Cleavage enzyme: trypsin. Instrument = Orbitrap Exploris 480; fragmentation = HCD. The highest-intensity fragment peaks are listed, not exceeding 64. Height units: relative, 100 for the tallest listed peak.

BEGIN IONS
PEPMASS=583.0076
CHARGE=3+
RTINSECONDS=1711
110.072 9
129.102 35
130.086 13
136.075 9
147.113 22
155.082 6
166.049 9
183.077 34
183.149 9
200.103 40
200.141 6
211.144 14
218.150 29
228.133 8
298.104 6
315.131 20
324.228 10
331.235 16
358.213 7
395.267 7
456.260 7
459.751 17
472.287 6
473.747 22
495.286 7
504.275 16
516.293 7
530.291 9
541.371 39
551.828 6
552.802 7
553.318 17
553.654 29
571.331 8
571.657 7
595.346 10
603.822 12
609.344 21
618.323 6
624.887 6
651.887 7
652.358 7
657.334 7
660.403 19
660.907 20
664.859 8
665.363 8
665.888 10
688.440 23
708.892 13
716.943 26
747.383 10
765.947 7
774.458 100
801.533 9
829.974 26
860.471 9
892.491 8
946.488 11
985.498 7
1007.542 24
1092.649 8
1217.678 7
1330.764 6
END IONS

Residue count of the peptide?
16 residues in total.

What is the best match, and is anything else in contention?
AQDLARPGHIFPLIAK, probability 0.99

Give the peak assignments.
{"imm. H": 110.072, "y(1)-18": 129.102, "y(1)-17": 130.086, "y(1)": 147.113, "internal-PG": 155.082, "b(2)-17": 183.077, "internal-PL-28": 183.149, "b(2)": 200.103, "y(2)-18": 200.141, "internal-PL": 211.144, "y(2)": 218.150, "b(3)-17": 298.104, "b(3)": 315.131, "internal-PLI": 324.228, "y(3)": 331.235, "internal-IFP": 358.213, "internal-PLIA": 395.267, "internal-DLAR": 456.260, "b(9)^2": 473.747, "b(10)^2": 530.291, "y(5)": 541.371, "b(11)^2": 603.822, "y(11)^2": 624.887, "y(12)-17^2": 651.887, "y(12)^2": 660.403, "y(12)^2 iso1": 660.907, "y(6)": 688.440, "b(13)^2": 708.892, "y(13)^2": 716.943, "y(14)-17^2": 765.947, "y(14)^2": 774.458, "y(15)-17^2": 829.974, "b(9)": 946.488, "y(10)": 1092.649}

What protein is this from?
3,4-dihydroxy-2-butanone 4-phosphate synthase (ribB, F0RDB2, Cellulophaga lytica), residues 123 to 138.

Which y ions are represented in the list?
y1, y2, y3, y5, y6, y10, y11, y12, y13 and y14.

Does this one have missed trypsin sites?
It has none.